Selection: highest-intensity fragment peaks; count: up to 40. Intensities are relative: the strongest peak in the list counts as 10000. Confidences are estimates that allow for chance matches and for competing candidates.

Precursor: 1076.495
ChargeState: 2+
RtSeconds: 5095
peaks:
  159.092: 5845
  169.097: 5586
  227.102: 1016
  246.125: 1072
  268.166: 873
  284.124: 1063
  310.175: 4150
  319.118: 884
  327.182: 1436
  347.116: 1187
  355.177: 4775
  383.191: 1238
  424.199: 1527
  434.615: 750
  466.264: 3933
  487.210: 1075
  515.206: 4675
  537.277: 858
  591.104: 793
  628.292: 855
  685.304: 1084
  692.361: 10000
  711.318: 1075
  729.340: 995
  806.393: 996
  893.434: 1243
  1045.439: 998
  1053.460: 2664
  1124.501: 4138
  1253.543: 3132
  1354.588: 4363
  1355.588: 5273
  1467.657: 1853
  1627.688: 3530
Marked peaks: {"310.175": "y2", "466.264": "y4", "692.361": "y6", "806.393": "y7", "893.434": "y8", "1053.460": "y9", "1124.501": "y10", "1253.543": "y11", "1354.588": "y12", "1467.657": "y13", "1627.688": "y14", "268.166": "b3", "685.304": "b6", "169.097": "internal AP", "227.102": "internal PE", "284.124": "internal PEG", "319.118": "internal WC(+57.02)-CO", "347.116": "internal WC(+57.02)", "355.177": "internal PAW", "383.191": "internal PEGV", "515.206": "internal PAWC(+57.02)", "628.292": "internal PAWC(+57.02)I", "729.340": "internal PAWC(+57.02)IT", "159.092": "Imm-W", "1355.588": "y12 isotope"}
Candidate: VAPAWC(+57.02)ITEAC(+57.02)SNPEGVYK (near certain)
Modified residues: carbamidomethylation on C6 and carbamidomethylation on C11
Monoisotopic mass: 2150.9765 Da
Matched intensity: 89%
Backbone bonds with an ion: 12 of 18

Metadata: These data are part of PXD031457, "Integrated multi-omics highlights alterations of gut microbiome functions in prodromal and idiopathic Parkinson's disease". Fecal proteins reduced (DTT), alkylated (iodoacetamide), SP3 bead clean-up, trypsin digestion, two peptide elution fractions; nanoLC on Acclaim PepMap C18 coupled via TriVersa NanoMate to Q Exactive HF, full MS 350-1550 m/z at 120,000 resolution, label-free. The sample: organism: human gut metagenome; material: feces. Digestion: trypsin. Spectra from Q Exactive HF.